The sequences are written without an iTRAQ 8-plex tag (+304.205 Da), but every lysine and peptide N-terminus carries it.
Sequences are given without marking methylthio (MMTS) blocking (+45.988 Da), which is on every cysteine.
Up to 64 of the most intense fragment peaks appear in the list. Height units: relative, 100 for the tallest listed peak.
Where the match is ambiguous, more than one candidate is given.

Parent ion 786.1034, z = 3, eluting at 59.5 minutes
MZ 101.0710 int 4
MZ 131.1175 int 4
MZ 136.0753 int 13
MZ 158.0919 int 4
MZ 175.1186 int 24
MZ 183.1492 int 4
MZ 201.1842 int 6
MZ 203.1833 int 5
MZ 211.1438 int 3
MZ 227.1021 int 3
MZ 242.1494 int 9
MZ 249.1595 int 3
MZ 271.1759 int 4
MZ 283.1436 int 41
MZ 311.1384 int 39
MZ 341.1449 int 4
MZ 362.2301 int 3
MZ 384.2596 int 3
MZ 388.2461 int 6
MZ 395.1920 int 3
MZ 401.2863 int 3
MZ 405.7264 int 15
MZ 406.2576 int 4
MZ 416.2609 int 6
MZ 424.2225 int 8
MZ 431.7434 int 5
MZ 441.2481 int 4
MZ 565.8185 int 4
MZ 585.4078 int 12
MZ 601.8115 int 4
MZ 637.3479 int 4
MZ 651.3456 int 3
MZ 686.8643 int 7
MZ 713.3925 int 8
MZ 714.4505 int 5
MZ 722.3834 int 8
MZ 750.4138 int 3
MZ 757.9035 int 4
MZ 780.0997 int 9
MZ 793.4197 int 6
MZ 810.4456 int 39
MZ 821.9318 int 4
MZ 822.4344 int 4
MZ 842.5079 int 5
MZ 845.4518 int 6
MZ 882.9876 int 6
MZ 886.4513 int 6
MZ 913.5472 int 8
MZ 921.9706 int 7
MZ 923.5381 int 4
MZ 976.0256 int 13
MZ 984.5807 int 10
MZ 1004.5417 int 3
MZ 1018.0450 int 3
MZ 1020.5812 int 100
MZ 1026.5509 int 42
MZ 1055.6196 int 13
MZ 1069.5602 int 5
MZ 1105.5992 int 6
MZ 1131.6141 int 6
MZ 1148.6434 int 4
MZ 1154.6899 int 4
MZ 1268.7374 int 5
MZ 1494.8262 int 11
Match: TWGGRPENVAAAQEALLLR
Certainty: 99%
Close rivals: none
Mass error: -3.5 ppm
Intensity explained: 42%
Bonds covered: 14 of 18
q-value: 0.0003
Order taken from the database: G3-R5, P6-E7
What each peak is: 175.1186 is y1 | 401.2863 is y3 | 585.4078 is y5 | 714.4505 is y6 | 842.5079 is y7 | 913.5472 is y8 | 984.5807 is y9 | 1055.6196 is y10 | 1154.6899 is y11 | 1268.7374 is y12 | 1494.8262 is y14 | 882.9876 is y17++ | 976.0256 is y18++ | 406.2576 is b1 | 431.7434 is b5++ | 601.8115 is b8++ | 651.3456 is b9++ | 686.8643 is b10++ | 722.3834 is b11++ | 757.9035 is b12++ | 821.9318 is b13++ | 886.4513 is b14++ | 921.9706 is b15++ | 158.0919 is y1-NH3 | 271.1759 is y2-NH3 | 384.2596 is y3-NH3 | 845.4518 is b5-NH3 | 1026.5509 is b17-NH3++ | 780.0997 is precursor-H2O+++ | 242.1494 is int(VAA) | 341.1449 is int(PEN) | 101.0710 is Imm-Q | 822.4344 is b13++ isotope

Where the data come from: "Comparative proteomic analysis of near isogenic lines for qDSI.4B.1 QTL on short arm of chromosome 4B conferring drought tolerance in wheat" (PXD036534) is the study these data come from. The sample was sourced from Triticum aestivum. Experimental condition: strain: near-isogenic line pair qDSI.4B.1-8; material: flag leaf; time: 7 days after anthesis; fraction: 8. Digestion: trypsin. The mass spectrometer used for acquisition was Q Exactive HF.